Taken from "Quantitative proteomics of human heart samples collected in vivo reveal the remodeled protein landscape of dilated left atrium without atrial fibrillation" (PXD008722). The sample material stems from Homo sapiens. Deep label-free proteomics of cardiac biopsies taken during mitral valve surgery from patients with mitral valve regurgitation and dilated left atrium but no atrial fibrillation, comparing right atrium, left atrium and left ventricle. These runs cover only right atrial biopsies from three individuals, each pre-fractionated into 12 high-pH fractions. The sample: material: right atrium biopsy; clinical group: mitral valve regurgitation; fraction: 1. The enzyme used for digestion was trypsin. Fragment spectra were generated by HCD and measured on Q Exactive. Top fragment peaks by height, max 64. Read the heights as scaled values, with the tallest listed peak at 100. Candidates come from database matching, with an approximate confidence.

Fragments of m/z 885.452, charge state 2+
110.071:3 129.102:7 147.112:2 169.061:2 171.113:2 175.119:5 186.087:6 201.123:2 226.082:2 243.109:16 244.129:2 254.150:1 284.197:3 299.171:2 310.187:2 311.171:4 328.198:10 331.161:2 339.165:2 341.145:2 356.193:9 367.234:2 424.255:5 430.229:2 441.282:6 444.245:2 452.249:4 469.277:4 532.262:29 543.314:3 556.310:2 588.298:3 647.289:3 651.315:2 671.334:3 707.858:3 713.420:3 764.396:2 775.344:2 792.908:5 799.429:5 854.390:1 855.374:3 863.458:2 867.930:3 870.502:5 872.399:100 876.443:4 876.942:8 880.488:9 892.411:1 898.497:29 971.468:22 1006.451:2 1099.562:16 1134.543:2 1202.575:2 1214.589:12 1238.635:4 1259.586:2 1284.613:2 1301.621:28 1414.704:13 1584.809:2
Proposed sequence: GQGLLSDKVPQDGGGWR (99%)
PTMs: none; Calculated mass: 1768.8856 Da; Matched intensity: 89%; Backbone bonds with an ion: 12 of 16; Protein match: Serine/threonine/tyrosine-interacting-like protein 2 (STYXL2, Q5VZP5); Location: 357-373; Species: Homo sapiens; Neutral mass: 1768.889 Da; Order not fixed by the main ion series: G1-Q2, G13-W16
Peak annotations: 175.12 [y1]; 532.26 [y5]; 647.29 [y6]; 775.34 [y7]; 872.40 [y8]; 971.47 [y9]; 1099.56 [y10]; 1214.59 [y11]; 1301.62 [y12]; 651.32 [y12²⁺]; 1414.70 [y13]; 707.86 [y13²⁺]; 764.40 [y14²⁺]; 1584.81 [y15]; 792.91 [y15²⁺]; 186.09 [b2]; 243.11 [b3]; 356.19 [b4]; 469.28 [b5]; 556.31 [b6]; 671.33 [b7]; 799.43 [b8]; 898.50 [b9]; 1238.64 [b12]; 854.39 [y8-H2O]; 855.37 [y8-NH3]; 169.06 [b2-NH3]; 226.08 [b3-NH3]; 339.17 [b4-NH3]; 452.25 [b5-NH3]; 880.49 [b9-H2O]; 328.20 [a4]; 441.28 [a5]; 870.50 [a9]; 876.44 [precursor-H2O²⁺]; 876.94 [precursor-NH3²⁺]; 171.11 [internal GL]; 201.12 [internal LS]; 244.13 [internal DK]; 284.20 [internal GLL]; 299.17 [internal QGL]; 331.16 [internal SDK]; 341.15 [internal PQD]; 430.23 [internal SDKV]; 444.25 [internal LSDK]